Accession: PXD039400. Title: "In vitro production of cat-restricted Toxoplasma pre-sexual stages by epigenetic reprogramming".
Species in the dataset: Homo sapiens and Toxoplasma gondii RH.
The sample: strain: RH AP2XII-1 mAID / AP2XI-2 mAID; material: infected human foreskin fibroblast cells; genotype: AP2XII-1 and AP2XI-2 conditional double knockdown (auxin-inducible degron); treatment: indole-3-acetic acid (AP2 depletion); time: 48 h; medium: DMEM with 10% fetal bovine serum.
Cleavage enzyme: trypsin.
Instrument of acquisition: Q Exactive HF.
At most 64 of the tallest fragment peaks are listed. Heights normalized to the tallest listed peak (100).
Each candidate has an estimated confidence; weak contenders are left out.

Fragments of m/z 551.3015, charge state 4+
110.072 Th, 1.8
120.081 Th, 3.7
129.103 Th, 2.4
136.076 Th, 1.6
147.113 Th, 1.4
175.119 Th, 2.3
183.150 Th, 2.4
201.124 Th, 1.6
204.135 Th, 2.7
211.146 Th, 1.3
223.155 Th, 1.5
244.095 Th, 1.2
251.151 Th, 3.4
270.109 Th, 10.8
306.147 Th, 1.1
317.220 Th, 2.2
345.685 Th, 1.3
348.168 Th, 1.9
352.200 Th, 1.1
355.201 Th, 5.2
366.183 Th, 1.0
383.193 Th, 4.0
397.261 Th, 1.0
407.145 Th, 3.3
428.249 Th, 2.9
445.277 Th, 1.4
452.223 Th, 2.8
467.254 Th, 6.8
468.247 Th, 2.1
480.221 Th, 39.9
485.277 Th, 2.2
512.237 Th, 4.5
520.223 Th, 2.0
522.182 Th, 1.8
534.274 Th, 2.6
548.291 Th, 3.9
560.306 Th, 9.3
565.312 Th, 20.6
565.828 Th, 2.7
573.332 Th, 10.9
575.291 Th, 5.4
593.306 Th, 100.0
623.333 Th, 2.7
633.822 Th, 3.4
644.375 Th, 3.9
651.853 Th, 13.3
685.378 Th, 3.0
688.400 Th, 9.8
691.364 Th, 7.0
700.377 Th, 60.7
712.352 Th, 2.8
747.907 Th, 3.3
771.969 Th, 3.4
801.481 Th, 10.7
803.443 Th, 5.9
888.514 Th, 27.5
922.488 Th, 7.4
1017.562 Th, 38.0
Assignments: [(110.072, "imm. H"), (129.103, "y_1-H2O"), (147.113, "y_1"), (183.150, "internal LP-CO"), (201.124, "internal SL"), (204.135, "y_2"), (211.146, "internal LP"), (223.155, "a_2"), (244.095, "internal DQ"), (251.151, "b_2"), (270.109, "internal PGD"), (317.220, "y_3"), (345.685, "b_6++"), (348.168, "b_3-H2O"), (366.183, "b_3"), (383.193, "internal LPGD"), (428.249, "y_4-NH3"), (445.277, "y_4"), (452.223, "a_4"), (467.254, "y_13+++"), (480.221, "b_4"), (512.237, "internal PGDIE"), (560.306, "y_5"), (565.312, "a_5"), (565.828, "y_10++"), (575.291, "b_5-H2O"), (593.306, "b_5"), (623.333, "y_11++"), (651.853, "y_12++"), (688.400, "y_6"), (691.364, "y_13-H2O++"), (700.377, "y_13++"), (747.907, "y_14-H2O++"), (801.481, "y_7"), (803.443, "b_7"), (888.514, "y_8"), (1017.562, "y_9")]
Candidate: HLDNLPLPGDIESLKDQLGK
Match confidence: firm
Formula: C97H160N26O32
Monoisotopic mass: 2201.1692 Da
Intensity explained: 86%
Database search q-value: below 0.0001
Protein: Putative transmembrane protein (BN1205_014440, A0A0F7UMW9)
Taxon: Toxoplasma gondii
Observed mass: 2201.177 Da
Stretches of unproven order: H1-L2